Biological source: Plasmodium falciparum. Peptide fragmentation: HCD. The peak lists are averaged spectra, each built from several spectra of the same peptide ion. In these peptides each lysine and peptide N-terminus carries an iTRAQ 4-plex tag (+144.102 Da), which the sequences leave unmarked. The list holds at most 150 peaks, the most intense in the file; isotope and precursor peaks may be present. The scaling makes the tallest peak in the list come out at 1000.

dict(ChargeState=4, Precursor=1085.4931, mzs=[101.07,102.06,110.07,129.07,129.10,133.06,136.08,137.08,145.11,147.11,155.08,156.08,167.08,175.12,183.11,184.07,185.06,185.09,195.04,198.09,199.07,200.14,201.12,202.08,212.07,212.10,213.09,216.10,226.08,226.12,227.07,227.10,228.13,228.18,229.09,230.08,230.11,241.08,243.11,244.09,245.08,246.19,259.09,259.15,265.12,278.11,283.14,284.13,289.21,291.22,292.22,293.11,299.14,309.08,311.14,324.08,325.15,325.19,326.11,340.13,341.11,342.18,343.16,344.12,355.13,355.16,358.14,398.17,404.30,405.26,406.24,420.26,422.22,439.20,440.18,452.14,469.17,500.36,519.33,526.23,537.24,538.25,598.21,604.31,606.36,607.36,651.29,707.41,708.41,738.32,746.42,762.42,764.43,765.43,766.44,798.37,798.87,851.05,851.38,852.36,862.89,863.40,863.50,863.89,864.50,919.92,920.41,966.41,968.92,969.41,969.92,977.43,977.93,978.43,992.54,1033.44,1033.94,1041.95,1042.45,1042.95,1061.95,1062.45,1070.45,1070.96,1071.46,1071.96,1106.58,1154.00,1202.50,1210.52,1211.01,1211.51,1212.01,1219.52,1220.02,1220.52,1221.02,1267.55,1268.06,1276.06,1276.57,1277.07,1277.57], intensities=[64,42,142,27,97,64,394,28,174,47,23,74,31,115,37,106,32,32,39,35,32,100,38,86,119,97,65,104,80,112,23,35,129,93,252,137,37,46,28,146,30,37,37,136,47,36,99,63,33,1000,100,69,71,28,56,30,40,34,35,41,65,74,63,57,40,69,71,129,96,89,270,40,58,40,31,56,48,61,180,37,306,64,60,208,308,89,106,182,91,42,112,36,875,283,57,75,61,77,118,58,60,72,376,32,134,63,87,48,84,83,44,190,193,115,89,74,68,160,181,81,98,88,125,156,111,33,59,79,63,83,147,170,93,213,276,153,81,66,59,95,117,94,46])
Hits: {"NYDNSNNNNEKENDEGPSNIFYEENNEVGTSLDK": 0.99}
Mods: only the fixed ones | Formula: C172[13C]9H272N49[15N]3O72 | Explained intensity: 80%
Explained peaks: 102.06 immonium E | 136.08 immonium Y | 137.08 immonium Y iso1 | 145.11 cleaved tag | 155.08 internal GP | 167.08 internal PS-18 | 183.11 internal SL-18 | 184.07 internal NS-18 | 185.09 internal PS | 200.14 internal NI-28 | 201.12 internal SL | 202.08 internal NS | 216.10 internal NE-28 | 226.08 internal NE-18 | 227.07 internal DE-18 | 228.13 internal NI | 229.09 internal NN | 230.08 internal DN | 241.08 internal EE-18 | 244.09 internal NE | 245.08 internal DE | 259.09 internal EE | 259.15 b1 | 265.12 internal YE-28 | 283.14 internal FY-28 | 284.13 internal EGP | 291.22 y1 | 292.22 y1 iso1 | 293.11 internal YE | 299.14 internal PSN | 311.14 internal FY | 325.15 internal NEV-18 | 340.13 internal NNE-18 | 343.16 internal NEV | 358.14 internal NNE | 406.24 y2 | 422.22 b2 | 440.18 internal FYE | 519.33 y3 | 537.24 b3 | 538.25 b3 iso1 | 606.36 y4 | 607.36 y4 iso1 | 651.29 b4 | 707.41 y5 | 708.41 y5 iso1 | 738.32 b5 | 746.42 y6-18 | 764.43 y6 | 765.43 y6 iso1 | 766.44 y6 iso2 | 798.37 b11(2+) | 798.87 b11(2+) iso1 | 852.36 b6 | 862.89 b12(2+) | 863.40 b12(2+) iso1 | 863.50 y7 | 863.89 b12(2+) iso2 | 864.50 y7 iso1 | 919.92 b13(2+) | 920.41 b13(2+) iso1 | 966.41 b7 | 968.92 b14-17(2+) | 969.41 b14-17(2+) iso1 | 969.92 b14-17(2+) iso2 | 977.43 b14(2+) | 977.93 b14(2+) iso1 | 978.43 b14(2+) iso2 | 992.54 y8 | 1033.44 b15-17(2+) | 1033.94 b15-17(2+) iso1 | 1041.95 b15(2+) | 1042.45 b15(2+) iso1 | 1042.95 b15(2+) iso2 | 1061.95 b16-17(2+) | 1062.45 b16-17(2+) iso1 | 1070.45 b16(2+) | 1070.96 b16(2+) iso1 | 1071.46 b16(2+) iso2 | 1071.96 b16(2+) iso3 | 1106.58 y9 | 1154.00 b18-17(2+) | 1210.52 b19-18(2+) | 1211.01 b19-17(2+) | 1211.51 b19-17(2+) iso1 | 1212.01 b19-17(2+) iso2 | 1219.52 b19(2+) | 1220.02 b19(2+) iso1 | 1220.52 b19(2+) iso2 | 1221.02 b19(2+) iso3 | 1267.55 b20-17(2+) | 1268.06 b20-17(2+) iso1 | 1276.06 b20(2+) | 1276.57 b20(2+) iso1 | 1277.07 b20(2+) iso2 | 1277.57 b20(2+) iso3